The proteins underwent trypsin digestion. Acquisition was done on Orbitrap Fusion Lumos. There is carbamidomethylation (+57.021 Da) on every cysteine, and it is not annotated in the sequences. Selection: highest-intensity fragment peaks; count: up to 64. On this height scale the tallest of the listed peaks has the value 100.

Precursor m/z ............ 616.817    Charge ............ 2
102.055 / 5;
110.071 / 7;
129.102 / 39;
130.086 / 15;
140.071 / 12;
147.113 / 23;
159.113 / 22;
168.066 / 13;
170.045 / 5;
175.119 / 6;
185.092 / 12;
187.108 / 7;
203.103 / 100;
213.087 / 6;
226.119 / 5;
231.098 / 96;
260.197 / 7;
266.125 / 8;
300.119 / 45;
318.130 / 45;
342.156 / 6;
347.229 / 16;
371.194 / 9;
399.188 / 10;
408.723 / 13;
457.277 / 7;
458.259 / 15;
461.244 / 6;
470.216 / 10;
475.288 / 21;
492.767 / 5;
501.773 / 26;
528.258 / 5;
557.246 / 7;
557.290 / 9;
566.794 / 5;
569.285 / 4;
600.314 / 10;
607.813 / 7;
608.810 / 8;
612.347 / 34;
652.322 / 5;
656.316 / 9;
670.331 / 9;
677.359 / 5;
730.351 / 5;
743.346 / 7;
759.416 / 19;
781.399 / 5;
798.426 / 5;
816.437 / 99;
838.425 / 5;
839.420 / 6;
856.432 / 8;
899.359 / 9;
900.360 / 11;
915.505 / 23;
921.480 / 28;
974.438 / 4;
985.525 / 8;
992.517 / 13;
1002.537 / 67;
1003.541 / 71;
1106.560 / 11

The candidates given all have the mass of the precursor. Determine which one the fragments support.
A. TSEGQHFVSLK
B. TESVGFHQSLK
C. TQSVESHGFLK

It's B: TESVGFHQSLK. Ion types: b and y; matched: 6 for A, 14 for B and 2 for C.

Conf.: 99%
Fragment matches: 147.113 [y1], 260.197 [y2], 347.229 [y3], 475.288 [y4], 612.347 [y5], 759.416 [y6], 816.437 [y7], 408.723 [y7(2+)], 915.505 [y8], 458.259 [y8(2+)], 1002.537 [y9], 501.773 [y9(2+)], 231.098 [b2], 318.130 [b3], 129.102 [y1-18], 130.086 [y1-17], 457.277 [y4-18], 798.426 [y7-18], 492.767 [y9-18(2+)], 557.290 [y10-18(2+)], 213.087 [b2-18], 300.119 [b3-18], 399.188 [b4-18], 203.103 [a2], 607.813 [parent-18(2+)], 159.113 [int(SV-28)], 187.108 [int(SV)], 266.125 [int(HQ)], 342.156 [int(GFH)], 470.216 [int(GFHQ)], 102.055 [imm(E)], 110.071 [imm(H)], 1003.541 [y9+i]